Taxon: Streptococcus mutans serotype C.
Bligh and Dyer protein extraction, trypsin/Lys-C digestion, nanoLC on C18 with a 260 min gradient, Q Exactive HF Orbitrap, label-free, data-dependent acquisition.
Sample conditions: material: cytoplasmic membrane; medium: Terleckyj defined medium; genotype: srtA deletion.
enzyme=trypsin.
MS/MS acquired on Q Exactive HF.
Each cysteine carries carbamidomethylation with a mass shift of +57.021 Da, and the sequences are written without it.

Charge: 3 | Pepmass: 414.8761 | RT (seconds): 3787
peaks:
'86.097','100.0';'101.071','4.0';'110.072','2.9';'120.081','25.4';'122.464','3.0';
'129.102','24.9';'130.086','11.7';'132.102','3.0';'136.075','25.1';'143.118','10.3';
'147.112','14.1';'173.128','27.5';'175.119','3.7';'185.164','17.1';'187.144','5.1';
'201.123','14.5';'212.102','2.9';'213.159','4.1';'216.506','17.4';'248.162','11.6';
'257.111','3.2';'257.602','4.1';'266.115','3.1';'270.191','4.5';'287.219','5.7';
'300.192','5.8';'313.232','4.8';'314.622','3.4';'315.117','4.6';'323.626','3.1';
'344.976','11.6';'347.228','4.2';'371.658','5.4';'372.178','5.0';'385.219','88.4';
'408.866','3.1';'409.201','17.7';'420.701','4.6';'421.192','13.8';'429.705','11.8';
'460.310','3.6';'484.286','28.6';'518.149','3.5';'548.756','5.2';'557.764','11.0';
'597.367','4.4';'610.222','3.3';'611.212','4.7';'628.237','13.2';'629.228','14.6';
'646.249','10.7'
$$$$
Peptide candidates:
1) RLDVLDAFQK, carrying a calcium ion in place of two protons (+37.947 Da) at an undetermined site (0.90)
Source protein: DNA-directed RNA polymerase subunit beta' (rpoC, Q8DS47)
Annotation: 86.097 is immonium L/I; 101.071 is immonium Q; 120.081 is immonium F; 129.102 is y1-H2O; 130.086 is y1-NH3; 147.112 is y1; 185.164 is internal VL-CO; 213.159 is internal VL; 270.191 is b2; 314.622 is y5-H2O++; 315.117 is y5-NH3++; 323.626 is y5++; 371.658 is y6-NH3++; 385.219 is b3; 409.201 is parent-NH3+++; 420.701 is y7-H2O++; 421.192 is y7-NH3++; 429.705 is y7++; 484.286 is b4; 548.756 is b9++; 597.367 is b5; 628.237 is y5-H2O; 629.228 is y5-NH3; 646.249 is y5